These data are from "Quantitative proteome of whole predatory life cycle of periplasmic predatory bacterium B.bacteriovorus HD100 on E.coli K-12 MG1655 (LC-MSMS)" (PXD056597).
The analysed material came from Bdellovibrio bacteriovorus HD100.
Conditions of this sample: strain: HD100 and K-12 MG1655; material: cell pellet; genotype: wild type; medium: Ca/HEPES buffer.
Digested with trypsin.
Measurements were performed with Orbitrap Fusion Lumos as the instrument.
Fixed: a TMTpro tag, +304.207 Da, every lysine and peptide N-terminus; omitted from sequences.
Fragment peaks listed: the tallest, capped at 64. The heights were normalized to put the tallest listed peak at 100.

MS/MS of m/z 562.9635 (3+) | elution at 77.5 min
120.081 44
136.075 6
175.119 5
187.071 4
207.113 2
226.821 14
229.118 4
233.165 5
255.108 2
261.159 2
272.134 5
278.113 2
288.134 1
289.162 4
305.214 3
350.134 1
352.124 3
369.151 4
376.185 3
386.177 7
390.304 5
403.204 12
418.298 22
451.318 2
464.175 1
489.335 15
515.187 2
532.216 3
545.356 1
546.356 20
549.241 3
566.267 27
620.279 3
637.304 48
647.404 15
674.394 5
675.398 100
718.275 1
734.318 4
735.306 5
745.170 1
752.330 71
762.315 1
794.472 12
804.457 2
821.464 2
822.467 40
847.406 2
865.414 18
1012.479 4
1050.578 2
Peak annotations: 175.119 y1 +R, 289.162 y2 +N, 403.204 y3 +N, 566.267 y4 +Y, 637.304 y5 +A, 752.330 y6 +D, 865.414 y7 +L, 1012.479 y8 +F, 418.298 b1 +L, 489.335 b2 +A, 546.356 b3 +G, 675.398 b4 +E, 822.467 b5 +F, 1050.578 b7 +LD, 272.134 y2-17, 386.177 y3-17, 549.241 y4-17, 620.279 y5-17, 734.318 y6-18, 735.306 y6-17, 847.406 y7-18, 804.457 b5-18, 390.304 a1, 647.404 a4, 794.472 a5, 187.071 int GE, 229.118 int LD, 233.165 int FL-28, 261.159 int FL, 278.113 int YN, 350.134 int DAY, 376.185 int FLD, 464.175 int DAYN, 120.081 F immonium, 136.075 Y immonium, 305.214 whole tag
Leading candidate: LAGEFLDAYNNR [secure, 99%]
Mods: only the fixed ones
Chemical formula: C69[13C]7H116N18[15N]2O23
Theoretical neutral mass: 1685.8698 Da
Precursor mass error: -0.7 ppm
Share of listed intensity explained: 92%
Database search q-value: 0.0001
Source protein: Small ribosomal subunit protein uS7 (rpsG, Q6MJ12)
Residues: 121-132
Taxon: Bdellovibrio bacteriovorus